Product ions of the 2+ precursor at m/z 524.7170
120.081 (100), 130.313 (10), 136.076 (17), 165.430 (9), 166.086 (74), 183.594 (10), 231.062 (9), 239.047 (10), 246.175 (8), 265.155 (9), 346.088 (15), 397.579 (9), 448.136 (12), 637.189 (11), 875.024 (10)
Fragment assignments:
166.086: y1 +F
265.155: y2 +V
231.062: b2 +DD
346.088: b3 +D
120.081: imm(F)
136.076: imm(Y)
Peptide: DDDYAGFVF (confidence 99%)
PTMs: none; Chemical formula: C49H61N9O17; Monoisotopic mass: 1047.4185 Da; Intensity explained: 72%; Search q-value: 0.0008; Neutral mass: 1047.419 Da; Specificity: one end was not made by the enzyme; Residues the ladder does not order: Y4-F7

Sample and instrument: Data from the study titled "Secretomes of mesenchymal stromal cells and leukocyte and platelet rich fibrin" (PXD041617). The sample comes from Homo sapiens. Experimental condition: material: L-PRF conditioned medium; extract: conditioned medium, 3 kDa ultrafiltration. The proteins were cleaved with trypsin. The mass spectrometer used was LTQ Orbitrap Elite, with HCD as the fragmentation method.